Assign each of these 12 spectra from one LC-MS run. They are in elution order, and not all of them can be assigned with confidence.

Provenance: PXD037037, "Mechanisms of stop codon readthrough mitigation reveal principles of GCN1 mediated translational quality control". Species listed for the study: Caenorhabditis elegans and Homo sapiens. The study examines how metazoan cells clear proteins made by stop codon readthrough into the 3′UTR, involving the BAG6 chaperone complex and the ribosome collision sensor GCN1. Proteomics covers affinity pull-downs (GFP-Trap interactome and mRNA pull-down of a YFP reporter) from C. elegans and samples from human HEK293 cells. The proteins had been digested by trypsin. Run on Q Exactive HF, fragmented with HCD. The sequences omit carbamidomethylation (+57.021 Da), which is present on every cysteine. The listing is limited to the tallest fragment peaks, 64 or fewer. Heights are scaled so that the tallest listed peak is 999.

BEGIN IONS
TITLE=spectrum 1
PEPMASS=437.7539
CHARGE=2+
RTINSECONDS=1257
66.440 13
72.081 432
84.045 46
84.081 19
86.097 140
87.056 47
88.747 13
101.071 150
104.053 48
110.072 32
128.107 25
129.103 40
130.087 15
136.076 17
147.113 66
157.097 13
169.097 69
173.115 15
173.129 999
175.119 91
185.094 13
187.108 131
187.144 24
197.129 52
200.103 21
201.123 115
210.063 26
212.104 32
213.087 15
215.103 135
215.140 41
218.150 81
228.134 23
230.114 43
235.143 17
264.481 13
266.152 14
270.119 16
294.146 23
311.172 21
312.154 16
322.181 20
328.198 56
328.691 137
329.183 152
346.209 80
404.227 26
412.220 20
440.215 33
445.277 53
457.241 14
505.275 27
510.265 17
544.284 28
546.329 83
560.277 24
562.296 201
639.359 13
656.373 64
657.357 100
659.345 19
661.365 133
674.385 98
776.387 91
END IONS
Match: TVQEKAAK
Conf.: 30%
Close rivals: something unlisted 70%
Annotated peaks:
  72.081 immonium V
  84.045 immonium E-H2O
  84.081 immonium K-NH3
  101.071 immonium Q
  129.103 y1-H2O
  130.087 y1-NH3
  147.113 y1
  173.129 a2
  201.123 b2
  218.150 y2
  228.134 int. VQ
  311.172 b3-H2O
  312.154 b3-NH3
  328.691 y6-H2O 2+
  329.183 b3
  440.215 b4-H2O
  457.241 int. QEKA
  546.329 y5
  656.373 y6-H2O
  657.357 b6
  674.385 y6

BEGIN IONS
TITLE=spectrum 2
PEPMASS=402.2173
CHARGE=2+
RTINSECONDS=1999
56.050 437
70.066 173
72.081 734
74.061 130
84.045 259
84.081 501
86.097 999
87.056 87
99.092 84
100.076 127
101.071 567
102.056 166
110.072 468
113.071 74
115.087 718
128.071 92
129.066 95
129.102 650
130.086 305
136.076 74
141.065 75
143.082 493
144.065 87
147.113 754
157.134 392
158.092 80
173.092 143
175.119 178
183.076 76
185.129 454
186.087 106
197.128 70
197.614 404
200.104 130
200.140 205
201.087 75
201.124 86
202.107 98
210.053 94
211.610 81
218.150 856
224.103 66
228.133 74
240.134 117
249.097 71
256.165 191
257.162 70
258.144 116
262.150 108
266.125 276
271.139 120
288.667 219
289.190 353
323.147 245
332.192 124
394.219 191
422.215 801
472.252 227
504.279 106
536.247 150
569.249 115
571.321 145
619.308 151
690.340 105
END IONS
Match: LADLESR
Conf.: 75%
Close rivals: AEVTANAK 10%; something unlisted 15%
More than one sequence is compatible with the scan.
Annotated peaks under the best match:
  84.045 immonium E-H2O
  86.097 immonium L/I
  102.056 immonium E
  157.134 a2
  158.092 y1-NH3
  175.119 y1
  185.129 b2
  262.150 y2
  504.279 y4
  619.308 y5
  690.340 y6

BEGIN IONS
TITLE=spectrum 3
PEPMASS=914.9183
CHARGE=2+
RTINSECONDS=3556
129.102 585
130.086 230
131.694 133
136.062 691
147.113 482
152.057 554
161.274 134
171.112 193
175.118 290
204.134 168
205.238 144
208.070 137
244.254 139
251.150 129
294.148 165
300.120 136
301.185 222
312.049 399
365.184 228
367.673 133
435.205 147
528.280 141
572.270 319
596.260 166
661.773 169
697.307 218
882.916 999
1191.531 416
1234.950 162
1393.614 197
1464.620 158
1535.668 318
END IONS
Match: none found

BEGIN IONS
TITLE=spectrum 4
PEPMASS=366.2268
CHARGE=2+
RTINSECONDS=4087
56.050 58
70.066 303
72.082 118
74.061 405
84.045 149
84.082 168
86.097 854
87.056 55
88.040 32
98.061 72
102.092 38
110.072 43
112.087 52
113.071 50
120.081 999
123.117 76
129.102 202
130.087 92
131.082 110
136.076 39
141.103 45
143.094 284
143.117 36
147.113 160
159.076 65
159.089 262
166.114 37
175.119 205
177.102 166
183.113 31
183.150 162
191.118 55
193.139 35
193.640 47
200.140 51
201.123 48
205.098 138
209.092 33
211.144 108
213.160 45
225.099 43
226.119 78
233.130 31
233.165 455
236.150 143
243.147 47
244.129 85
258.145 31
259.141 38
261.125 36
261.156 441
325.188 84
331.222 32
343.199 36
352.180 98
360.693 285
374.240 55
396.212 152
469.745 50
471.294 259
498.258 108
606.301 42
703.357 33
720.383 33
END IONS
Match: unidentified

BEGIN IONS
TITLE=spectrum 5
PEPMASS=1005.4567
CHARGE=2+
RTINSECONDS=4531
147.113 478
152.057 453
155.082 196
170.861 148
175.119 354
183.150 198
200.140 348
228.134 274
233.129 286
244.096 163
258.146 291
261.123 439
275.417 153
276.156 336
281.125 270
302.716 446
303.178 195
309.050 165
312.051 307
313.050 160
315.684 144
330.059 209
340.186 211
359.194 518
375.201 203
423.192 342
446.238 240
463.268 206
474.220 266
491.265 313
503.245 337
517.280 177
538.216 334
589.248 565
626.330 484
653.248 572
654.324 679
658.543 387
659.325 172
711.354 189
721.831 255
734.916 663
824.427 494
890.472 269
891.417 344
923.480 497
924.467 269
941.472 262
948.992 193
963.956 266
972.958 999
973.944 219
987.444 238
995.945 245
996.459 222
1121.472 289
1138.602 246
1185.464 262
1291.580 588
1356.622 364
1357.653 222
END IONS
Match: no peptide assigned

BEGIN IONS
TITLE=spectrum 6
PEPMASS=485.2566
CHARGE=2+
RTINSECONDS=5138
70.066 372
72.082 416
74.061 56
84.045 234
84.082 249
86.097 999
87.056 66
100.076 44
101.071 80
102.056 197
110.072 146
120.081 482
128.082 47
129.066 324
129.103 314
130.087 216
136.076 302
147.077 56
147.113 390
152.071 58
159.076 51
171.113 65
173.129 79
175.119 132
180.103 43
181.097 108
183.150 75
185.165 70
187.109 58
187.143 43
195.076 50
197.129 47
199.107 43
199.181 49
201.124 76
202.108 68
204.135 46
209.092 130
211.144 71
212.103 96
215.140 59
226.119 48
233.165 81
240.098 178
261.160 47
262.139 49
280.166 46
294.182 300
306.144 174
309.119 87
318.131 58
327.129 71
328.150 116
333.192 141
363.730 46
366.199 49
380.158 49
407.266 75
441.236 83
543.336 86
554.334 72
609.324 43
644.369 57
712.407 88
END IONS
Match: EQSAFIFK
Conf.: 90%
Close rivals: none
Annotated peaks:
  84.045 immonium E-H2O
  84.082 immonium K-NH3
  86.097 immonium L/I
  101.071 immonium Q
  102.056 a1
  120.081 immonium F
  129.103 y1-H2O
  130.087 y1-NH3
  147.113 y1
  240.098 b2-H2O
  294.182 y2
  306.144 int. SAF
  327.129 b3-H2O
  407.266 y3
  554.334 y4
  712.407 y6

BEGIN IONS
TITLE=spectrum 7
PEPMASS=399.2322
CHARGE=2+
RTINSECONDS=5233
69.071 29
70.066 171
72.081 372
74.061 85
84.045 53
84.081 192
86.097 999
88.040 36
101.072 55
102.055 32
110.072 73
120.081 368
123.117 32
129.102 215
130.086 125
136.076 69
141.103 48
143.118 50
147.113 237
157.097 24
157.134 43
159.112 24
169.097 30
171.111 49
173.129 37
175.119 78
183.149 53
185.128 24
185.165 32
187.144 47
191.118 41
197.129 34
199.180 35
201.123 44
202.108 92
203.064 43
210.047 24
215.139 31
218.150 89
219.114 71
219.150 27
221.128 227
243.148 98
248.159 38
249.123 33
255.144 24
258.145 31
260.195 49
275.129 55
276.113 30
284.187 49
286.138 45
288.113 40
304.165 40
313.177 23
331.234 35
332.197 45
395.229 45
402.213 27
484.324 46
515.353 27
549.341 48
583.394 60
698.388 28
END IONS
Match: TFAFIAK
Conf.: 35%
Close rivals: something unlisted 65%
Annotated peaks:
  74.061 a1
  84.081 immonium K-NH3
  86.097 immonium L/I
  120.081 immonium F
  129.102 y1-H2O
  130.086 y1-NH3
  147.113 y1
  157.134 int. IA-CO
  185.128 int. IA
  191.118 int. FA-CO
  201.123 y2-NH3
  218.150 y2
  219.114 int. FA
  221.128 a2
  249.123 b2
  331.234 y3
  332.197 int. AFI
  549.341 y5

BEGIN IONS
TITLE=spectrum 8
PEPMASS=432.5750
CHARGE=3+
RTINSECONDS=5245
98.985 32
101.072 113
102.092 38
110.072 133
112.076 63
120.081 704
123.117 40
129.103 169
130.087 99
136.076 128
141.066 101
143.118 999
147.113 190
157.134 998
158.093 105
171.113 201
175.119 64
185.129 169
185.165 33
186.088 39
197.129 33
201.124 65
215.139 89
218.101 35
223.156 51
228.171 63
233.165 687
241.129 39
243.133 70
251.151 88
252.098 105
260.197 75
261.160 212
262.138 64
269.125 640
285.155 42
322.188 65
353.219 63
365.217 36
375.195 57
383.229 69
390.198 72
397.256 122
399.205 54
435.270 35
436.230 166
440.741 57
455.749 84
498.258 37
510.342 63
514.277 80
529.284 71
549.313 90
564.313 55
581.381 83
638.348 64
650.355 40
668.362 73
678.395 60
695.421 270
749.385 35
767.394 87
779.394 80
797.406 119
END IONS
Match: KKEIGVQNHDK
Conf.: 55%
Close rivals: something unlisted 45%
Annotated peaks:
  101.072 immonium Q
  110.072 immonium H
  129.103 b2 2+
  130.087 y1-NH3
  147.113 y1
  262.138 y2
  383.229 b7-H2O 2+
  390.198 y7-H2O 2+
  399.205 y3
  440.741 b8-NH3 2+
  455.749 y8 2+
  779.394 y7-H2O
  797.406 y7

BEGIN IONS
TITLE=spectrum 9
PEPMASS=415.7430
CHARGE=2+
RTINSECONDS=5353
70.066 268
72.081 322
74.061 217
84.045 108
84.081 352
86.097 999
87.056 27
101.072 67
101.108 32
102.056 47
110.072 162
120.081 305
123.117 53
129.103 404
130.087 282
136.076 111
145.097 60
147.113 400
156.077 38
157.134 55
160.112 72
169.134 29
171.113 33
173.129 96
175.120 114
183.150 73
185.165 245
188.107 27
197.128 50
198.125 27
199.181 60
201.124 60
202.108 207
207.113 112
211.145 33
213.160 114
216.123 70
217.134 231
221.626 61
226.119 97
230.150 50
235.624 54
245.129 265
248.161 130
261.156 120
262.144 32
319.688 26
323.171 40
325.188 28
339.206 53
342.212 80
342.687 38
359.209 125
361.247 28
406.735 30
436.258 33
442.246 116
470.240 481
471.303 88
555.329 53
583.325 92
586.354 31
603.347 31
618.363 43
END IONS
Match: not identified

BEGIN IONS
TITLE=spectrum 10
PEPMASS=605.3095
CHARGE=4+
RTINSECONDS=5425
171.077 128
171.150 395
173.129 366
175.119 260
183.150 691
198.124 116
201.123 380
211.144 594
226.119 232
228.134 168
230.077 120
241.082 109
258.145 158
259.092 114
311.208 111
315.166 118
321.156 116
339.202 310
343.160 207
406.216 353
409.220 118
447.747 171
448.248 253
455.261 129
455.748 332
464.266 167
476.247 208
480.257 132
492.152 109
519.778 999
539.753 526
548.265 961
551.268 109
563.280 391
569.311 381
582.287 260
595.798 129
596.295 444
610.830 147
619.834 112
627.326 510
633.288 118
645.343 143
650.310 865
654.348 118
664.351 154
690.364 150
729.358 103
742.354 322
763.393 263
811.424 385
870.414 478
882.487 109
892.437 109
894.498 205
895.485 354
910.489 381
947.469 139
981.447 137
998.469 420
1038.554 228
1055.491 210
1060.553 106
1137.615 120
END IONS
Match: not identified

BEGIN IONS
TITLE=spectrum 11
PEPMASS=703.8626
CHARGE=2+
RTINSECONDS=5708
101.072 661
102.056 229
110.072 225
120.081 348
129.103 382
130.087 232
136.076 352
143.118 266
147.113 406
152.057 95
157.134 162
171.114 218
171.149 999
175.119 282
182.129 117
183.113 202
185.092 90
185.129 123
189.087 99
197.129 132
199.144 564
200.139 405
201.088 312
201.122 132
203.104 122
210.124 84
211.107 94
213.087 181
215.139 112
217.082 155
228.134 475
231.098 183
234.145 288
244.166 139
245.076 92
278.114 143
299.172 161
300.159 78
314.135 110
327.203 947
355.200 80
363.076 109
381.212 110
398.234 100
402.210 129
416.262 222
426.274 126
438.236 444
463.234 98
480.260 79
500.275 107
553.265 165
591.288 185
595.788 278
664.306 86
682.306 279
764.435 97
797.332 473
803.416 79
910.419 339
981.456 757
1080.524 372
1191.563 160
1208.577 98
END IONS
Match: NVIVAPGNGGHSER
Conf.: 45%
Close rivals: NIVVAPGNGGHSER 5%; something unlisted 50%
Two adjacent residues could be the other way round.
Annotated peaks under the best match:
  102.056 immonium E
  110.072 immonium H
  175.119 y1
  327.203 b3
  426.274 b4
  910.419 y9
  981.456 y10
  1080.524 y11

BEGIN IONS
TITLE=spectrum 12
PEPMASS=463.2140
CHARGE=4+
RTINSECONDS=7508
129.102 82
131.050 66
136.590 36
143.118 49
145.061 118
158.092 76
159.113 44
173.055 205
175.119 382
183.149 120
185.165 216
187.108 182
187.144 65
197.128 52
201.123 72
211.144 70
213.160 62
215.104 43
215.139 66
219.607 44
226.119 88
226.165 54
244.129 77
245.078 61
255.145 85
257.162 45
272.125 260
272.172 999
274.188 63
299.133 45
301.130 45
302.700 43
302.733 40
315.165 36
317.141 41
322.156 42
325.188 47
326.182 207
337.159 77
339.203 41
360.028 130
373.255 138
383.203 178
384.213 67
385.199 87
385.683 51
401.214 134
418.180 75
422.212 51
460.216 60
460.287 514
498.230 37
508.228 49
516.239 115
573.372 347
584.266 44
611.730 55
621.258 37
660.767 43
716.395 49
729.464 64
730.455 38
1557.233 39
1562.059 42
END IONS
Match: unknown